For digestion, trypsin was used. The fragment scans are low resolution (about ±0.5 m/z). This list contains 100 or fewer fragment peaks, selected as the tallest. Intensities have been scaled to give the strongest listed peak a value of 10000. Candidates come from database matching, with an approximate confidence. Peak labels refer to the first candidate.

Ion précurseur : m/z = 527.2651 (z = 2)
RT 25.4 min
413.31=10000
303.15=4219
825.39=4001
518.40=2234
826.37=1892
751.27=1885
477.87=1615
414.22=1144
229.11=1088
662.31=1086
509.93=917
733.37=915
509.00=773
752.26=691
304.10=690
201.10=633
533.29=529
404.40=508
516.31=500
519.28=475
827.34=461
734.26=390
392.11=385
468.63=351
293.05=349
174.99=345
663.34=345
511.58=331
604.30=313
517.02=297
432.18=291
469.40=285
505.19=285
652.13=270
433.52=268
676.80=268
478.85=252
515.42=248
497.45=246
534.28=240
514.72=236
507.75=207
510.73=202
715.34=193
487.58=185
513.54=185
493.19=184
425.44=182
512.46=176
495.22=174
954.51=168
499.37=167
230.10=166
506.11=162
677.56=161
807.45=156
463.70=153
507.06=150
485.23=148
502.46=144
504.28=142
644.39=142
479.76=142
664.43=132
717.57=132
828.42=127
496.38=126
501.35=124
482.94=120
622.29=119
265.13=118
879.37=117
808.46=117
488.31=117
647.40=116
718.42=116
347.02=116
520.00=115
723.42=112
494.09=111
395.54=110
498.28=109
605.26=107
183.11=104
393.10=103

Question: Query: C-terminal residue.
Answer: Arginine, symbol R.

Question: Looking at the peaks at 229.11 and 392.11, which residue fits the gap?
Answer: The gap equals 163.00 and corresponds to tyrosine (Y), which has a residue mass of 163.06.

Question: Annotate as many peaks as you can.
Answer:
y1 174.99
y2 303.15
y3 432.18
y4 533.29
y5 662.31
y6 825.39
y6^2+ 413.31
y7^2+ 477.87
b2 229.11
b3 392.11
b6 751.27
y4-17 516.31
b5-18 604.30
b6-18 733.37
a2 201.10
p-18^2+ 518.40
b3 isotope 393.10
y4 isotope 534.28
b5-18 isotope 605.26
y5 isotope 663.34
b6-18 isotope 734.26
b6 isotope 752.26
y6 isotope 826.37

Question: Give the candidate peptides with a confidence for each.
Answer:
* VEYETEKR	99%

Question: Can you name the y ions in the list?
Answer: y1, y2, y3, y4, y5, y6 and y7.

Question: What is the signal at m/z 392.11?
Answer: m/z 392.11 corresponds to b3, i.e. the first 3 residues (VEY), charge 1+.

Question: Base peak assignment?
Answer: It is y6^2+ at m/z 413.31: the last 6 residues (YETEKR), charge 2+.

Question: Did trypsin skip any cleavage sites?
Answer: 1; cleavage was missed after K7.